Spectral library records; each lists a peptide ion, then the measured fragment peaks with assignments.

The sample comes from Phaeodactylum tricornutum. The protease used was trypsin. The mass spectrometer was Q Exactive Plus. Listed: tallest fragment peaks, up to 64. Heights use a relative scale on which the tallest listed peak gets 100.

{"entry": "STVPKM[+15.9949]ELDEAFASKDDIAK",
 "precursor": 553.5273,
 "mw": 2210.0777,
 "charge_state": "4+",
 "mass": [175.1184,847.4479,189.0862,199.1797,187.1435,171.0758,227.1748,776.4091,226.1539,161.0912,879.4267,994.5143,518.2332,935.4453,270.1433,561.2803,173.1278,780.3609,201.1221,641.9792,218.1498,866.4275,159.1124,215.1379,617.2946,723.3627,183.1124,216.0972,1004.5210,403.2008,343.2047,891.4296,331.2347,228.1331,242.1490,185.1647,533.2781,474.2273,245.0757,777.3928,197.1278,169.1328,820.3936,213.1594,930.4246,244.1651,630.3045,938.4357,225.1224,315.1644,200.1385,682.3383,559.2885,1117.5974,191.1168,157.1330,204.1337,849.8978,213.0861,424.2263,714.3641,502.2327,217.0812,159.0907],
 "RelativeIntensity": [100,92,90,82,75,74,72,71,67,64,63,60,58,57,56,53,49,49,49,48,48,47,43,42,42,39,37,36,35,35,35,34,34,33,33,33,32,32,32,32,32,32,31,31,30,28,27,27,27,27,26,25,25,24,24,24,24,24,23,22,22,22,22,22],
 "ion": ["","y8+","b2+","","","b2-H2O+","","y7+","","a2+","","y9+","","","b3-H2O+","y5+","","","y2-NH3+","y17+++","y2+","","","","","","","","","","","","y3+","","","","y10++","","","","","","","","","","","","","","y2-H2O+","","","","","","","y15++","","y8++","","int(PKM[+15.9949]E)","",""]}
P(correct): 0.99

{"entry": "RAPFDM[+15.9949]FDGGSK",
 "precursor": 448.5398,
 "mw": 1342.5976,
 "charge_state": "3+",
 "mass": [120.0805,129.1019,587.2912,147.1121,228.1451,175.1182,149.0227,136.0752,348.1865,362.0251,348.7039,130.0858,288.2017,463.2124,143.1173,472.2657,173.1278,610.2803,157.1329,177.1014,110.0712,300.1778,599.3503,622.8136,361.0239,444.2702,386.1993,197.1275,218.1495,132.0804,696.4045,201.1227,234.1441,185.1641,102.0549,489.2922,914.3953,549.2841,363.0218,734.3252,395.1988,360.0269,159.0910,215.1375,112.0869,457.7079,101.0708,158.0921,421.2057,349.2008,183.1479,430.7224,159.0755,219.1487,115.0863,235.1043,182.0440,204.1333,291.1648,171.1118,347.1607,466.7144,199.0715,427.2041],
 "RelativeIntensity": [100,99,64,43,37,36,36,34,33,32,31,31,27,26,26,23,21,21,20,20,19,19,18,17,16,16,16,13,13,13,12,12,12,11,10,9,9,9,9,9,9,9,8,8,8,8,7,7,7,7,7,7,7,7,7,7,7,7,6,6,6,6,6,6],
 "ion": ["imm(F)","y1-H2O+","b5+","y1+","b2+","","","","y4+","","","y1-NH3+","","y5+","","b4+","","y6+","","","","","","","","a4+","","","","","","","y2+","","","","","","","b6+","","","","","imm(R-NH3)","","","","","","","","","","","","","","y3+","","","","","precursor-CH4SO+++"]}
P(correct): 0.99

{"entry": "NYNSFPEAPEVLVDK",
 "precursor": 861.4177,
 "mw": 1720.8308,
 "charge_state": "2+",
 "mass": [1096.5862,278.1125,250.1180,799.4537,120.0807,136.0754,129.1020,461.1758,159.0912,870.4913,298.1409,326.1701,623.3027,736.3856,439.2544,227.1017,1243.6594,147.1124,392.1545,474.2919,479.1866,375.1278,1161.4969,331.1392,1007.5367,261.0862,202.0818,262.1393,538.3234,175.1187,835.4545,950.4774,548.7954,615.2138,1330.6945,573.3611,494.2009,233.0906,524.2315,444.1480,130.0859,1006.5380,349.1497,246.1804,581.2355,347.1349,361.2056,380.1587,714.2793,595.3064,999.5349,579.2762,653.3536,133.0431,352.1631,462.1622,587.2191,563.2231,1106.6060,1048.4191,708.3991,564.2091,200.1391,199.1797],
 "RelativeIntensity": [100,61,57,40,33,31,24,23,23,20,19,19,18,18,17,17,17,17,16,15,15,15,13,12,12,12,12,11,11,11,10,10,10,10,10,9,9,9,9,8,8,8,8,8,8,8,8,7,7,7,7,7,7,6,6,6,6,6,6,6,6,6,6,6],
 "ion": ["y10+","b2+","a2+","y7+","imm(F)","imm(Y)","y1-H2O+","b4-H2O+","","y8+","int(PEA)","int(PEV)","int(PEAPEV)","","int(PEVL)","int(PE)","y11+","y1+","b3+","y4+","b4+","b3-NH3+","","int(NSF-H2O)","","b2-NH3+","int(NS)","y2+","int(PEVLV)","","","","y10++","","y12+","y5+","","","int(PEAPE)","","y1-NH3+","","int(NSF)","","","","y3+","","","","y9+","","int(PEVLVD)","","","b4-NH3+","","","","","","","",""]}
P(correct): 0.90